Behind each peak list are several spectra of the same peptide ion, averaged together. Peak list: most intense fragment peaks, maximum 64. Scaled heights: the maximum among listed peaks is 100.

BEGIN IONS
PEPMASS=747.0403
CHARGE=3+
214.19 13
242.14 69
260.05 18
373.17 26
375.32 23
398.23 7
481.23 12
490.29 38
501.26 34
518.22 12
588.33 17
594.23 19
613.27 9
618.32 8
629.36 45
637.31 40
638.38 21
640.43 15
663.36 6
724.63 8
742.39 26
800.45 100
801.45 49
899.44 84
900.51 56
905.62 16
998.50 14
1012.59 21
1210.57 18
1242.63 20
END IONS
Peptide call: LQMQQLQQNN[Deamidated]IVYFDLDK, toss-up, 60%; alternatively LQMQQLQQN[Deamidated]NIVYFDLDK, toss-up, 40%
The doubt is over which residue is modified.
Species: Escherichia coli
Labelled peaks under the best match: y6 800.45 | y7 899.44 | b2 242.14 | y7 iso1 900.51 | y6 iso1 801.45 | b5 629.36 | y5 637.31 | y4 490.29 | b4 501.26 | b3 373.17 | b6 742.39 | y3 375.32 | y8 1012.59 | y5 iso1 638.38 | b10-17 1210.57 | b8 998.50 | a2 214.19

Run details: The material is from Escherichia coli. For these spectra the fragmentation method was HCD. Low-resolution MS/MS; allow 0.5 m/z on fragment masses.